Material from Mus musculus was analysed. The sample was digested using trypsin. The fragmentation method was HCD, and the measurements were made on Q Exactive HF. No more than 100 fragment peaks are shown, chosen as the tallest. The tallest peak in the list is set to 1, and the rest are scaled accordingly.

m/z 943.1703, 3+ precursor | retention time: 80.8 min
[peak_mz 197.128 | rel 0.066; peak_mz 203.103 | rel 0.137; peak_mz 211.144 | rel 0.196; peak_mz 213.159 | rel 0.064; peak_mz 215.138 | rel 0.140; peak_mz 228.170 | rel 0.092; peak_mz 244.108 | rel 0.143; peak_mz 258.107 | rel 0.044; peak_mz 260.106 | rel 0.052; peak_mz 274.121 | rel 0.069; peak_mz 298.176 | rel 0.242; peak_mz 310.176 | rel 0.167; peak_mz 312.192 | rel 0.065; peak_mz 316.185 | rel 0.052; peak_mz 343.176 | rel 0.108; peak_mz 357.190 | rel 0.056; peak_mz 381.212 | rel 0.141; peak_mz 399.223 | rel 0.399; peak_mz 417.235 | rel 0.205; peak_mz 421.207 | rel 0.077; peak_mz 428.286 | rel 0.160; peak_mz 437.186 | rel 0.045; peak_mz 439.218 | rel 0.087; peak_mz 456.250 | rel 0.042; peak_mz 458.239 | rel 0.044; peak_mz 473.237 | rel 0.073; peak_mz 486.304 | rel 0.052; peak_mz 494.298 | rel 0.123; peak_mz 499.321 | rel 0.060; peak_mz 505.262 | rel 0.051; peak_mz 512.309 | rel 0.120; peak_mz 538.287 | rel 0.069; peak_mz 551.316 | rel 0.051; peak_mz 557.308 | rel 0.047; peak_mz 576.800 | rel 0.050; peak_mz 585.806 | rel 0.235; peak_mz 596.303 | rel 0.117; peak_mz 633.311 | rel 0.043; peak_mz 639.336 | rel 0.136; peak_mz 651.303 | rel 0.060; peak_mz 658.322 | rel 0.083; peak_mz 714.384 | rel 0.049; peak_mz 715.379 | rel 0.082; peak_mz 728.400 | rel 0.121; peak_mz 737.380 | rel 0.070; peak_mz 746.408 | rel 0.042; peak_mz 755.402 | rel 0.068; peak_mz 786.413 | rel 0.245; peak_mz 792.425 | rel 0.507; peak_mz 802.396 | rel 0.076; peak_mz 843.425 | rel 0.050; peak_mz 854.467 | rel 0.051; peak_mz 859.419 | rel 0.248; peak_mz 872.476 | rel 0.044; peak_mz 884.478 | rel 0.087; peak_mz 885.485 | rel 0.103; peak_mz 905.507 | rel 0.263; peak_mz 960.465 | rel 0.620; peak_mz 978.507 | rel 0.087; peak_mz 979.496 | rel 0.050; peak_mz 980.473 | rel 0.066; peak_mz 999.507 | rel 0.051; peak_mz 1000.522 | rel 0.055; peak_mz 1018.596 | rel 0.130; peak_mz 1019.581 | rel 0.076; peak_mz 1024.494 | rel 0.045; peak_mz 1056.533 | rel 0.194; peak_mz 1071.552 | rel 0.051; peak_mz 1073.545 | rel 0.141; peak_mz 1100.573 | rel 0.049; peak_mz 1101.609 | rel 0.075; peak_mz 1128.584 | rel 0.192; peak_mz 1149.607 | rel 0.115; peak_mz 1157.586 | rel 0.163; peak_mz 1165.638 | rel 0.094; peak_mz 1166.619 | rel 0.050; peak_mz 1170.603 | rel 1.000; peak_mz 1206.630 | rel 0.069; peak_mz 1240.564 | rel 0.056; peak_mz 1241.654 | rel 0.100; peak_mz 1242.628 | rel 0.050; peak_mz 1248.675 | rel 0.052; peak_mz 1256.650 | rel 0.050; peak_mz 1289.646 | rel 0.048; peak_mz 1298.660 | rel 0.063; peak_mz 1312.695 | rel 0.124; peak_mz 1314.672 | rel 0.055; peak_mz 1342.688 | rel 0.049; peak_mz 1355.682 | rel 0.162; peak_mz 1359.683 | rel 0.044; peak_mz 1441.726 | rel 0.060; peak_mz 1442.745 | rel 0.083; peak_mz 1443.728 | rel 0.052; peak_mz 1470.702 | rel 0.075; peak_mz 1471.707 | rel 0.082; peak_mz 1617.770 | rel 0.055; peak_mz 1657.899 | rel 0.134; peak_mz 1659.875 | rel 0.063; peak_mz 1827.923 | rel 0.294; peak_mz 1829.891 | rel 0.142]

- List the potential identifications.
  TTITIGWVKPLFDGGAPITGYTVEYK
Certainty: very strong, 99%

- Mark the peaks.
  197.128,internal TI-H2O
203.103,b2
211.144,internal PL
215.138,internal TI
228.170,internal VK
244.108,internal GW
298.176,b3-H2O
310.176,y2
312.192,internal PIT
316.185,b3
343.176,internal GWV
357.190,internal IGW
399.223,b4-H2O
417.235,b4
421.207,y3-H2O
439.218,y3
458.239,internal TIGW
473.237,internal PLFD
486.304,internal KPLF
512.309,b5-H2O
538.287,y4
576.800,y10-H2O++
585.806,y10++
639.336,y5
728.400,b13-NH3++
755.402,b7-H2O
802.396,y6
854.467,b8-H2O
859.419,y7
872.476,b8
960.465,y8
978.507,y18++
1056.533,y9-NH3
1073.545,y9
1170.603,y10
1241.654,y11
1256.650,y23++
1298.660,y12
1355.682,y13
1470.702,y14
1471.707,y14 isotope
1617.770,y15
1657.899,b16
1827.923,y17

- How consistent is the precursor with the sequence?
  Calculation gives m/z 943.1687, hence an error of +1.7 ppm.

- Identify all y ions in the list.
  y2, y3, y4, y5, y6, y7, y8, y9, y10, y11, y12, y13, y14, y15, y17, y18 and y23.